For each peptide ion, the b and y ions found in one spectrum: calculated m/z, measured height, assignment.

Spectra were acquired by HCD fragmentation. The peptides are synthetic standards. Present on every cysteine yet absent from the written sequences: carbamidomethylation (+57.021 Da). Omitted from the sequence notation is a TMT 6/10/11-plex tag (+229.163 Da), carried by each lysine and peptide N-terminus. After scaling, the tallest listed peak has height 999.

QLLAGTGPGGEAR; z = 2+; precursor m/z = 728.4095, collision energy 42
<pre>
175.12 [400] [y1+]
246.16 [549] [y2+]
358.23 [999] [b1+]
375.20 [20] [y3+]
432.22 [30] [y4+]
471.31 [599] [b2+]
489.24 [10] [y5+]
584.40 [390] [b3+]
586.29 [110] [y6+]
643.32 [120] [y7+]
655.43 [210] [b4+]
712.46 [140] [b5+]
744.36 [50] [y8+]
801.38 [150] [y9+]
813.50 [100] [b6+]
870.52 [120] [b7+]
872.42 [250] [y10+]
985.51 [200] [y11+]
1081.62 [20] [b10+]
1098.59 [190] [y12+]
1210.66 [40] [b11+]
</pre>

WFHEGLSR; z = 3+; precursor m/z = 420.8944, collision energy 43
<pre>
175.12 [380] [y1+]
262.15 [120] [y2+]
349.68 [40] [y6++]
350.69 [30] [b3++]
375.24 [40] [y3+]
416.25 [999] [b1+]
432.26 [430] [y4+]
443.72 [20] [b5++]
561.30 [250] [y5+]
563.32 [370] [b2+]
698.36 [30] [y6+]
700.38 [20] [b3+]
</pre>

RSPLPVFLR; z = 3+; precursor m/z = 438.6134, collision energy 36
<pre>
175.12 [430] [y1+]
193.64 [230] [b1++]
237.16 [140] [b2++]
285.68 [40] [b3++]
288.20 [40] [y2+]
316.20 [130] [y5++]
342.22 [190] [b4++]
386.27 [30] [b1+]
390.75 [260] [b5++]
435.27 [270] [y3+]
440.28 [350] [b6++]
473.30 [10] [b2+]
513.82 [250] [b7++]
534.34 [240] [y4+]
570.36 [90] [b3+]
631.39 [999] [y5+]
683.44 [90] [b4+]
744.48 [40] [y6+]
841.53 [200] [y7+]
879.56 [70] [b6+]
928.56 [60] [y8+]
1026.63 [30] [b7+]
</pre>

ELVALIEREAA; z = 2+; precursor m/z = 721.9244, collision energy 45
<pre>
161.09 [40] [y2+]
359.21 [759] [b1+]
446.24 [190] [y4+]
472.30 [529] [b2+]
486.28 [30] [y9++]
571.37 [579] [b3+]
642.40 [999] [b4+]
688.36 [30] [y6+]
755.49 [460] [b5+]
801.45 [60] [y7+]
868.57 [50] [b6+]
872.48 [100] [y8+]
971.55 [90] [y9+]
997.61 [30] [b7+]
1084.64 [80] [y10+]
</pre>